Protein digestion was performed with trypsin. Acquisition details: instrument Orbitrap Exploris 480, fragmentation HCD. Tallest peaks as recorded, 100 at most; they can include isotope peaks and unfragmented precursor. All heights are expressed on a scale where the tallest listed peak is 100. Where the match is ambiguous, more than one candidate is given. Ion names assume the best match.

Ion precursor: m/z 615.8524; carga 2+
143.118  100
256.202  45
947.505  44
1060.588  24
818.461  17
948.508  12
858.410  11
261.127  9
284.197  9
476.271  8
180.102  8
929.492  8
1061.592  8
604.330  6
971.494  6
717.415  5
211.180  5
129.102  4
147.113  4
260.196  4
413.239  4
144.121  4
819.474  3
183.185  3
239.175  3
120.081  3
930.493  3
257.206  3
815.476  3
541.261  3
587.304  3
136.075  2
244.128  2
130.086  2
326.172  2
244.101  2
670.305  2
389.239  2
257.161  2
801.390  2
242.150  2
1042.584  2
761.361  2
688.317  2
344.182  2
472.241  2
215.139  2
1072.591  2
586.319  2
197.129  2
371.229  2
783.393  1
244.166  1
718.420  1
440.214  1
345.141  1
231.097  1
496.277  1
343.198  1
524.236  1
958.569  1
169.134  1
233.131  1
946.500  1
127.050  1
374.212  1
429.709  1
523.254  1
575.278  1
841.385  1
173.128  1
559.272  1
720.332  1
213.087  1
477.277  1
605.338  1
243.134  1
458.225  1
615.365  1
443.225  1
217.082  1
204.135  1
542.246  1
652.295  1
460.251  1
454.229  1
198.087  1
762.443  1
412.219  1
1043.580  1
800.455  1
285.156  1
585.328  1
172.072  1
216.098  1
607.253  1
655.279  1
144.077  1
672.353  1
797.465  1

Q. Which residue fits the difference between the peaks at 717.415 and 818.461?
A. Observed difference: 101.046. Matching residue: threonine (T). Residue mass: 101.048.

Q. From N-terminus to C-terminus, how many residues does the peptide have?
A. A total of 10 residues.

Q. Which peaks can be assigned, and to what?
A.
| m/z | ion |
|---|---|
| 147.11 | y1 +K |
| 260.20 | y2 +L |
| 389.24 | y3 +E |
| 476.27 | y4 +S |
| 604.33 | y5 +Q |
| 717.42 | y6 +L |
| 818.46 | y7 +T |
| 947.51 | y8 +E |
| 1060.59 | y9 +L |
| 284.20 | b2 +(cam)-IL |
| 413.24 | b3 +E |
| 129.10 | y1-18 |
| 130.09 | y1-17 |
| 371.23 | y3-18 |
| 586.32 | y5-18 |
| 587.30 | y5-17 |
| 800.46 | y7-18 |
| 929.49 | y8-18 |
| 1042.58 | y9-18 |
| 496.28 | b4-18 |
| 143.12 | a1 |
| 256.20 | a2 |
| 197.13 | int. TL-18 |
| 198.09 | int. QS-18 |
| 213.09 | int. ET-18 |
| 215.14 | int. TL |
| 216.10 | int. QS |
| 217.08 | int. SE |
| 231.10 | int. ET |
| 242.15 | int. LQ |
| 243.13 | int. LE |
| 326.17 | int. LET-18 |
| 343.20 | int. TLQ |
| 344.18 | int. LET |
| 345.14 | int. QSE |
| 458.23 | int. LQSE |
| 472.24 | int. ETLQ |
| 144.12 | a1 M+1 |
| 257.21 | a2 M+1 |
| 477.28 | y4 M+1 |
| 605.34 | y5 M+1 |
| 718.42 | y6 M+1 |
| 930.49 | y8-18 M+1 |
| 948.51 | y8 M+1 |
| 1043.58 | y9-18 M+1 |
| 1061.59 | y9 M+1 |

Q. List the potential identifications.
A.
  (cam)-ILETLQSELK	0.85

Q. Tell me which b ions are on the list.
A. b2 and b3.

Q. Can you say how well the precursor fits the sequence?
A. We calculate m/z 615.8506, so the error is +2.9 ppm.

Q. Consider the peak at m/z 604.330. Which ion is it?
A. The peak at m/z 604.330 is the ion y5, which here means the last 5 residues (QSELK), charge 1+.